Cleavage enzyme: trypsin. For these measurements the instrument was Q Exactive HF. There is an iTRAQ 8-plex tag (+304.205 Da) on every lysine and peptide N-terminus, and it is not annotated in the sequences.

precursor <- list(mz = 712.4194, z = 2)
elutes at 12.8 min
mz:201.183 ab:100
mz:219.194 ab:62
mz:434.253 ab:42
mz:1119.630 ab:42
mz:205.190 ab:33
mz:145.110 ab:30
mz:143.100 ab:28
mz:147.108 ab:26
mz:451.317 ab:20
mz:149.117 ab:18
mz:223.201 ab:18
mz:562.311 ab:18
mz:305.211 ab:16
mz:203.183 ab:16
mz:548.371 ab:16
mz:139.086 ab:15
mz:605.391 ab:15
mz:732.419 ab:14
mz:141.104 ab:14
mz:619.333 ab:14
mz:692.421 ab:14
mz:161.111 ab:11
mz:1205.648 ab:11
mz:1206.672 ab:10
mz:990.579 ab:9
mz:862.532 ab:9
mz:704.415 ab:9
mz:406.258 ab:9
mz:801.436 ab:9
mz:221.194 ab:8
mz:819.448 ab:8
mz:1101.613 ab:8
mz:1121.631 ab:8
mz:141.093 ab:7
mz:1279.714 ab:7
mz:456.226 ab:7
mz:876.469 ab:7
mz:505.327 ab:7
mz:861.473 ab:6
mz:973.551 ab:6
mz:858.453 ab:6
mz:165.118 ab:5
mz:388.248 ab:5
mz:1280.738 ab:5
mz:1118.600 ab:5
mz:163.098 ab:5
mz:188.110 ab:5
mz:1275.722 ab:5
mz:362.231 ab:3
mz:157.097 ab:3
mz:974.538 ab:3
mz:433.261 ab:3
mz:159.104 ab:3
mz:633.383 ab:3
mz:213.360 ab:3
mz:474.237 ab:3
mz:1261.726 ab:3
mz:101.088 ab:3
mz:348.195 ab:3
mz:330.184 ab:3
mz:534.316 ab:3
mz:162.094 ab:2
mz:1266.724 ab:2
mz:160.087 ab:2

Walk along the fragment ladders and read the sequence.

The uncharged mass of the precursor at m/z 712.4194 (2+) is 1422.824 Da.

Reading from the C-terminal end, the y series starts at water plus a proton (19.018):
y1 451.317: +432.299 = K(+304.21)
y2 548.371: +97.054 = P
y3 605.391: +57.020 = G
y4 692.421: +87.030 = S
y6 862.532: +170.111 = possibly A + V, or G + L/I
y7 990.579: +128.047 = Q
Subtract the last y ion from the whole peptide (MH+): 433.25 = E with the terminal +304.21

b ions: N-terminus first, starting mass one proton (1.007):
b1 434.253: +433.246 = E with the terminal +304.21
b2 562.311: +128.058 = Q
b3 619.333: +57.022 = G
b4 732.419: +113.086 = L/I
b5 819.448: +87.029 = S
b6 876.469: +57.021 = G
Step from the final b ion to the whole peptide (MH+ - H2O): 529.35 = possibly K(+304.21) + P

With a calculated mass of 1422.829 Da, EQGLSGPK is the matched peptide. The steps do not tell L from I, so the letters chosen there are not shown by the ladders.

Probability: 99%
Explained peaks:
| m/z | ion |
|---|---|
| 434.253 | b1 |
| 451.317 | y1 |
| 562.311 | b2 |
| 305.211 | whole tag |
| 548.371 | y2 |
| 605.391 | y3 |
| 732.419 | b4 |
| 619.333 | b3 |
| 692.421 | y4 |
| 990.579 | y7 |
| 862.532 | y6 |
| 406.258 | a1 |
| 801.436 | b5-H2O |
| 819.448 | b5 |
| 876.469 | b6 |
| 973.551 | y7-NH3 |
| 858.453 | b6-H2O |
| 534.316 | a2 |